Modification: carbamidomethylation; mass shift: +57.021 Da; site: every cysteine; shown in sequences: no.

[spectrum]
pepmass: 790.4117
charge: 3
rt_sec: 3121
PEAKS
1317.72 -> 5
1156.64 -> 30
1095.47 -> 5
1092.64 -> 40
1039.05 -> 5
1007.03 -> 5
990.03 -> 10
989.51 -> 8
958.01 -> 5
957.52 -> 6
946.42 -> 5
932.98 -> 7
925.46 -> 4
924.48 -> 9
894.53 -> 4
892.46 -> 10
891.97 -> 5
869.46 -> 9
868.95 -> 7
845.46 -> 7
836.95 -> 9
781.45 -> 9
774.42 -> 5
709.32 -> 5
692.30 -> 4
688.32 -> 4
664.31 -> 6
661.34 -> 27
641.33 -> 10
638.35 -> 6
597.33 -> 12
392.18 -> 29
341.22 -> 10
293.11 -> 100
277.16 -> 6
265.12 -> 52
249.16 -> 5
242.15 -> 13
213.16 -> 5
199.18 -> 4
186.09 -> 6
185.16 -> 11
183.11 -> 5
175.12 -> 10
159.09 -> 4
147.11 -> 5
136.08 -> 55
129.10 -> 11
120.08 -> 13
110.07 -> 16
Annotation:
y1 +R	175.12
y5	661.34
y6 +I	774.42
y7 +A	845.46
y10 +PTI	1156.64
y15^2	868.95
y16^2 +Q	932.98
y18^2 +VI	1039.05
b2 +YE	293.11
b3 +V	392.18
y5-CH4SO	597.33
y7-CH4SO	781.45
y10-CH4SO	1092.64
y11-H2O^2	638.35
y15-CH4SO^2	836.95
y16-NH3^2	924.48
a2	265.12
internal-VI-CO	185.16
internal-VI	213.16
internal-IQ	242.15
internal-VIQ	341.22
H immonium	110.07
Y immonium	136.08
y15^2 13C	869.46
Shortlist:
1) YEVIQLNDTHPTIAIPEM(ox)LR, highly likely
Elemental formula: C105H169N27O33S
Calculated mass: 2368.2097 Da
Matched intensity: 75%
Backbone bonds with an ion: 9 of 19
Observed mass: 2368.213 Da
Stretches of unproven order: Y1-E2, L6-H10, P11-I13, P16-L19

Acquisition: The protease here was trypsin. Mass spectrometer: Q Exactive. Fragmentation method: HCD.